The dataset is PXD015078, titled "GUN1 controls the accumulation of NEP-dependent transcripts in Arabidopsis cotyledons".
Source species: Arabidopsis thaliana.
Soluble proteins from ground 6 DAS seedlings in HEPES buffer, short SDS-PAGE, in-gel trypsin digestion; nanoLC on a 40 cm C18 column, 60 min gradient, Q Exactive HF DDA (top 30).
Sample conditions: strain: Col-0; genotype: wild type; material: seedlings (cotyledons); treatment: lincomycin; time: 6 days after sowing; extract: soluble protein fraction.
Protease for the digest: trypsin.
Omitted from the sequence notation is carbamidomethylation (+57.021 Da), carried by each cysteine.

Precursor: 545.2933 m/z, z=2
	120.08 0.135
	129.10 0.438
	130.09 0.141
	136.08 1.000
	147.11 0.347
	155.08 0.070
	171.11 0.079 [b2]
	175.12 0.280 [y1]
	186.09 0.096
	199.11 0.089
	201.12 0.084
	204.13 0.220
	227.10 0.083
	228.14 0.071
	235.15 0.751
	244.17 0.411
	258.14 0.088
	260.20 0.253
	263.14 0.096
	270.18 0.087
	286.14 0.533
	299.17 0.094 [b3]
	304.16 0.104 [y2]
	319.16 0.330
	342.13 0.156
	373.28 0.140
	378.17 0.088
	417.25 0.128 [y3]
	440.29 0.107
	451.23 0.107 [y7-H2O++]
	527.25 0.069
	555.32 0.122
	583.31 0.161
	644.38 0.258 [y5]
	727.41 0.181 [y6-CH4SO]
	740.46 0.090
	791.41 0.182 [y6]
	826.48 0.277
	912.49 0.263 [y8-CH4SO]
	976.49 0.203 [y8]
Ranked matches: {"IGQM(+15.99)VQIER": "99%"}
Modified residues: oxidation on M4; Monoisotopic mass: 1088.5648 Da; Precursor error: +6.6 ppm; Explained intensity: 22%; Bond coverage: 7 of 8